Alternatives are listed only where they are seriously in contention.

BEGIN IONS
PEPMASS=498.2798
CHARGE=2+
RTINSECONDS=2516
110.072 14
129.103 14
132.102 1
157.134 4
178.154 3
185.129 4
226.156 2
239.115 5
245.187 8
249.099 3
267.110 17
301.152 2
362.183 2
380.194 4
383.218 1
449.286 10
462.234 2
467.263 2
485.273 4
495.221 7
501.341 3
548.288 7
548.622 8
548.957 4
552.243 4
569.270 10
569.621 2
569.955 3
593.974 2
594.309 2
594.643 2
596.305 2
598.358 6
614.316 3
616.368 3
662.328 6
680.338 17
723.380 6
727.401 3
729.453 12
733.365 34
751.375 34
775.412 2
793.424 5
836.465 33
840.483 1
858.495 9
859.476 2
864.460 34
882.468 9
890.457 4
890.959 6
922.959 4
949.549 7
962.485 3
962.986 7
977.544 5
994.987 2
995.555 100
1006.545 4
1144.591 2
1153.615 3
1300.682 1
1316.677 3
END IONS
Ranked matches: {"HEIDGKALL": "near certain"}
PTMs: none | Formula: C44H74N12O14 | Explained intensity: 71% | Bond coverage: 8 of 8 | Neutral mass: 994.545 Da
Fragment assignments:
- imm(H), 110.072
- y1, 132.102
- int. AL-CO, 157.134
- int. AL, 185.129
- a2, 239.115
- y2, 245.187
- b2-H2O, 249.099
- b2, 267.110
- int. DGK, 301.152
- b3-H2O, 362.183
- b3, 380.194
- b4, 495.221
- y5, 501.341
- b5, 552.243
- y6-H2O, 598.358
- y6, 616.368
- b6-H2O, 662.328
- b6, 680.338
- a7, 723.380
- y7, 729.453
- b7-H2O, 733.365
- b7, 751.375
- a8, 836.465
- y8-H2O, 840.483
- y8, 858.495
- b8, 864.460
- precursor, 995.555

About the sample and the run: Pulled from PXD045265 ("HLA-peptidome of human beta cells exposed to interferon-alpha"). Derived from Homo sapiens. Immunopeptidomics of the human ECN90 beta-cell line, resting or exposed to interferon-alpha, to see how the cytokine changes the HLA class I peptide repertoire. Only interferon-alpha-treated runs are present in this subset, with biological replicates split into odd and even HPLC fractions. Experimental condition: strain: ECN90 beta-cell line; material: pancreatic beta cells; treatment: interferon-alpha; fraction: odd HPLC fractions pool. Digestion: none; peptides measured without protease treatment. The mass spectrometer was Q Exactive HF.